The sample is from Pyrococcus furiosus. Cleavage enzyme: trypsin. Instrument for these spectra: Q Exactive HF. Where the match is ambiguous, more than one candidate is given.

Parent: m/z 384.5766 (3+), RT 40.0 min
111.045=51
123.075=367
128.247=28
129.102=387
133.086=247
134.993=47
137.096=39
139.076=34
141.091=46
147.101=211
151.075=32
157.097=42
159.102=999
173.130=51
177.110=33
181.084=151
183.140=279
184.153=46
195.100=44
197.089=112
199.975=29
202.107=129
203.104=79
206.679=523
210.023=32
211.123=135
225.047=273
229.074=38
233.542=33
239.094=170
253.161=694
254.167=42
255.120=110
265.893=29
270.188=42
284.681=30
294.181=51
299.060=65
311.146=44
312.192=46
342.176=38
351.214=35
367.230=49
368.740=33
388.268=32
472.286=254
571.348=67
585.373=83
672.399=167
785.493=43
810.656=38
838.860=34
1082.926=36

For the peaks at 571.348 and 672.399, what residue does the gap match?
Observed difference: 101.051. Matching residue: threonine (T). Residue mass: 101.048.

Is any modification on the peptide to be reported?
No reportable modification.

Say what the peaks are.
a2 at 129.102, y4 at 472.286, y6 at 672.399, y2 at 203.104, y5 at 571.348, b4 at 367.230, y7 at 785.493, b2 at 157.097, y3-NH3 at 342.176

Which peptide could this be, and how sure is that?
* GVIPITVIRPS (firm, 99%)